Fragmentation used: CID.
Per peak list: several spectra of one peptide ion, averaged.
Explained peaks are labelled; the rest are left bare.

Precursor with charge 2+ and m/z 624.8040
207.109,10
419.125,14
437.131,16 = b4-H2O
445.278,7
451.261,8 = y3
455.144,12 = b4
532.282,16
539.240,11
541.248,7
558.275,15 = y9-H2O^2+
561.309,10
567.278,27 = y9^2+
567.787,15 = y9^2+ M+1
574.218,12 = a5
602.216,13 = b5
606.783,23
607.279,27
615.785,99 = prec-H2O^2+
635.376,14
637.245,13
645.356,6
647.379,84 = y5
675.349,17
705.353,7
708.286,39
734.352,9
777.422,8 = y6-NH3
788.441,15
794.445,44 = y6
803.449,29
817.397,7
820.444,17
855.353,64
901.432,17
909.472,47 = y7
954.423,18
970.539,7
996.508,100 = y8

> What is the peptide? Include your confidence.
N[+0.9840]HSDFPVYLR
ID confidence: almost certain, 99%

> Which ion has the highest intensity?
You are looking at y8 at m/z 996.508, which corresponds to the last 8 residues (SDFPVYLR), charge 1+.

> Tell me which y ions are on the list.
y3, y5, y6, y7, y8 and y9.

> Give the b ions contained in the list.
b4 and b5.